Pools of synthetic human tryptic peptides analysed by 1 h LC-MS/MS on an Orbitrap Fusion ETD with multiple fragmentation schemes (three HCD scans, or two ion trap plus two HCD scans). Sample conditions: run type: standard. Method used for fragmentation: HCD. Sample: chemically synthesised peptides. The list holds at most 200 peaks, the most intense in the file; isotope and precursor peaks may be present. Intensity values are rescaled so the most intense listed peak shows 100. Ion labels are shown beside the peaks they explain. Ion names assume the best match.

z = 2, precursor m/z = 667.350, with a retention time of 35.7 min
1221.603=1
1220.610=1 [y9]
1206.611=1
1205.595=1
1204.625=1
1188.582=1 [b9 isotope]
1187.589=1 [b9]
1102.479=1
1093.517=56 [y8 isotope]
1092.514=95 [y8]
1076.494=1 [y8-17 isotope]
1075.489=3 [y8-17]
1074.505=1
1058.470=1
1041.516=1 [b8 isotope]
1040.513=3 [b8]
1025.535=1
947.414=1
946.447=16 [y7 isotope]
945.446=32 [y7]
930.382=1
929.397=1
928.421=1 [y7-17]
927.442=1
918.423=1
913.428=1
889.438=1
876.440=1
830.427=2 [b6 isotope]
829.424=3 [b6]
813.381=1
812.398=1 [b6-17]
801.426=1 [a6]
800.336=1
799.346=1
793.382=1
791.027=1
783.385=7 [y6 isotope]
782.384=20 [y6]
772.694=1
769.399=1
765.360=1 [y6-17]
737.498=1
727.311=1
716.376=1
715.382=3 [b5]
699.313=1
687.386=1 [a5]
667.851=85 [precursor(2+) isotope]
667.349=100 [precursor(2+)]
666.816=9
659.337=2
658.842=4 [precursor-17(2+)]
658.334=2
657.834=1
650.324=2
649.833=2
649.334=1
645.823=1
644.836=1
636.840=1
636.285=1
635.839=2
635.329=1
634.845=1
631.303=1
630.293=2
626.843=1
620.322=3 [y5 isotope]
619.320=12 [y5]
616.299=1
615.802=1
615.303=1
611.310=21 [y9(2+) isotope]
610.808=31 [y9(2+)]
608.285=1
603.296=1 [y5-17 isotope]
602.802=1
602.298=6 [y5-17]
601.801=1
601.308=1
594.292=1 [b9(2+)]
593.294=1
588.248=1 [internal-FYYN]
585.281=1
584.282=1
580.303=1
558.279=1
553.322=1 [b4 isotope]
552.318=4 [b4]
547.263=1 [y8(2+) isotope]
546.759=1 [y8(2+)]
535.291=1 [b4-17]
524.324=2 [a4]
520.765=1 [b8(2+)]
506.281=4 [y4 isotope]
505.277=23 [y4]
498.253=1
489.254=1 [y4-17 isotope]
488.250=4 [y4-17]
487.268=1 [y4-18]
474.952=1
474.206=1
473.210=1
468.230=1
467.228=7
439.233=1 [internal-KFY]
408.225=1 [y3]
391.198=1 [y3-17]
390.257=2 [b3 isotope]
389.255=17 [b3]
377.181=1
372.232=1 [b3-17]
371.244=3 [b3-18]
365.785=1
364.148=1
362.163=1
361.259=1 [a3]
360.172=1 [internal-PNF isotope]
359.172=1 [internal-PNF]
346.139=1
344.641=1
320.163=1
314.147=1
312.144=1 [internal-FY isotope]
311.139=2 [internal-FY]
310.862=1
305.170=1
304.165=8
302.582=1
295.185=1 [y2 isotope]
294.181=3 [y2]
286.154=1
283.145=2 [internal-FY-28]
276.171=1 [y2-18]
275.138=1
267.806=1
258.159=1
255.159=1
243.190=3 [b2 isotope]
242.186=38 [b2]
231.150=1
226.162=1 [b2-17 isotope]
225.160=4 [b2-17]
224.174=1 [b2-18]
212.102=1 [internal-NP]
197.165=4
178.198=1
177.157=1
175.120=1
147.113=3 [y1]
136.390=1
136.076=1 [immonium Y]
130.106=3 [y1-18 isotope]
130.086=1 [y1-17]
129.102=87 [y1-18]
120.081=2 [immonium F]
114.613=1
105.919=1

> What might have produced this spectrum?
  LKFYYNPNFK: 99%

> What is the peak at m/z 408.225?
The peak at m/z 408.225 belongs to y3, i.e. the last 3 residues (NFK), charge 1+.

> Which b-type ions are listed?
b2, b3, b4, b5, b6, b8 and b9.

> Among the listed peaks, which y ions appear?
y1, y2, y3, y4, y5, y6, y7, y8 and y9.